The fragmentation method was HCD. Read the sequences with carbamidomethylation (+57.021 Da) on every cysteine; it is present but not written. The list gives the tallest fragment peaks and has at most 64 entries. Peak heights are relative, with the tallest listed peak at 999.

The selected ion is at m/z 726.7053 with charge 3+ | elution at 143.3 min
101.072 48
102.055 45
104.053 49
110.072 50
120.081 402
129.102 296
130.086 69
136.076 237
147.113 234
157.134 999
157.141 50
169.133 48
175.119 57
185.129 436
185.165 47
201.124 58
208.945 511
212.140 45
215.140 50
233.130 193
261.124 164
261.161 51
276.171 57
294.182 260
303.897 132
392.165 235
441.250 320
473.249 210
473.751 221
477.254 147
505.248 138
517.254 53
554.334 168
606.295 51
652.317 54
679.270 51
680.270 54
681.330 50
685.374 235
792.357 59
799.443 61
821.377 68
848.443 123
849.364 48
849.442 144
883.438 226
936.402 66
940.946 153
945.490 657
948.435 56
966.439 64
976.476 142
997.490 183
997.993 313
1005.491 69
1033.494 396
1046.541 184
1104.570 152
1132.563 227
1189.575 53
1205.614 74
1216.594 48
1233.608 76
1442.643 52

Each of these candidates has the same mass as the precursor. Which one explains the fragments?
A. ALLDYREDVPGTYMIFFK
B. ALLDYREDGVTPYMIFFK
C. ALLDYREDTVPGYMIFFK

Selected: B, ALLDYREDGVTPYMIFFK.

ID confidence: 0.99
What each peak is: E immonium at 102.055 | M immonium at 104.053 | F immonium at 120.081 | y1-H2O at 129.102 | y1-NH3 at 130.086 | Y immonium at 136.076 | y1 at 147.113 | a2 at 157.134 | b2 at 185.129 | VT internal at 201.124 | PY-CO internal at 233.130 | PY internal at 261.124 | IF internal at 261.161 | y2-H2O at 276.171 | y2 at 294.182 | PYM internal at 392.165 | y3 at 441.250 | y7^2+ at 473.249 | y7^2+ 13C at 473.751 | PYMI internal at 505.248 | b9^2+ at 517.254 | y4 at 554.334 | PYMIF internal at 652.317 | y5 at 685.374 | y6 at 848.443 | y14^2+ at 883.438 | y15^2+ at 940.946 | y7 at 945.490 | b8 at 976.476 | y16^2+ at 997.490 | y16^2+ 13C at 997.993 | b9 at 1033.494 | y8 at 1046.541 | a10 at 1104.570 | b10 at 1132.563 | a11 at 1205.614 | b11-NH3 at 1216.594 | b11 at 1233.608